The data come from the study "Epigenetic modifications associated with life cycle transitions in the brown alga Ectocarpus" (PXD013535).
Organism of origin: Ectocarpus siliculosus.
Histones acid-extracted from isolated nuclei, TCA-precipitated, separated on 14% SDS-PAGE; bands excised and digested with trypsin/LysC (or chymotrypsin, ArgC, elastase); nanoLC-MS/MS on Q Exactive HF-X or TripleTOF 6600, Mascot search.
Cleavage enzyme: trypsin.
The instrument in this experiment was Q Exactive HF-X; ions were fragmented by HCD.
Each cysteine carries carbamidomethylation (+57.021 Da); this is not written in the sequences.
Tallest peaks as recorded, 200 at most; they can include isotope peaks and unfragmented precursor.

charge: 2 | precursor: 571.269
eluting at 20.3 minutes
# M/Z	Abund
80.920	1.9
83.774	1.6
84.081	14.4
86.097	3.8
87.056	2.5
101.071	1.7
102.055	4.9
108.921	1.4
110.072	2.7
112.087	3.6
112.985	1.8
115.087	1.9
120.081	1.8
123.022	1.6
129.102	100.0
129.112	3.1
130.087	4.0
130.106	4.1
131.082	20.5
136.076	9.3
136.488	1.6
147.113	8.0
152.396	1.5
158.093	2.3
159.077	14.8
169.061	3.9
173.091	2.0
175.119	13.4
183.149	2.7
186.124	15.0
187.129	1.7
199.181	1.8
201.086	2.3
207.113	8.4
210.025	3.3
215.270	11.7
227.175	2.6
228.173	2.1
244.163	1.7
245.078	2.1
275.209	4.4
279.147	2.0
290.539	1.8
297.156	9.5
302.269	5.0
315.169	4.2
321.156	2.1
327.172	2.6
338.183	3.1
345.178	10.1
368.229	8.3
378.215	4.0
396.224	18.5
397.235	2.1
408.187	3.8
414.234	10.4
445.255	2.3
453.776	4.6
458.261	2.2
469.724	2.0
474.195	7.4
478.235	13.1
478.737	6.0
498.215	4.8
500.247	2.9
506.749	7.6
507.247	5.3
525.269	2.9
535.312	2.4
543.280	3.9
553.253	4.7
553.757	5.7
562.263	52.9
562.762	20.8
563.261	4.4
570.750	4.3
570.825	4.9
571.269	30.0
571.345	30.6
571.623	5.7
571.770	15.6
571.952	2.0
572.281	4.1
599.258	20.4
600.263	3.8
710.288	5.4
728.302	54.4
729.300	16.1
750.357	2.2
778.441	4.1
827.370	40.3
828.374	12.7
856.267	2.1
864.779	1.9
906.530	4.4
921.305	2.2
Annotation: y1 +R 175.119, y2 +Y 338.183, y3 +C 498.215, y4 +T 599.258, y5 +E 728.302, y6 +V 827.370, y7^2 +K 478.235, y8^2 +G 506.749, b3 +EGK 315.169, b4 +V 414.234, b5 +E 543.280, y1-NH3 158.093, y2-NH3 321.156, y5-H2O 710.288, y7-NH3^2 469.724, b2-H2O 169.061, b3-H2O 297.156, b4-H2O 396.224, b5-H2O 525.269, a1 102.055, a2 159.077, precursor-H2O^2 562.263, precursor^2 571.269, internal-GK 186.124, internal-KVET 458.261, Imm-K-NH3 84.081, Imm-R-NH3 112.087, Imm-R 129.112, Imm-Y 136.076, internal-GK+i 187.129, y7^2+i 478.737, y8^2+i 507.247, precursor-H2O^2+i 562.762, precursor-H2O^2+2i 563.261, precursor^2+i 571.770, y4+i 600.263, y5+i 729.300, y6+i 828.374
Call: EGKVETCYR
Probability: 0.99
Mods: only the fixed ones | Elemental formula: C47H76N14O17S | Calculated mass: 1140.5234 Da | Share of listed intensity explained: 57% | Cleavages seen: 8 of 8 | Species: Ectocarpus siliculosus | Residues whose order the peaks leave open: none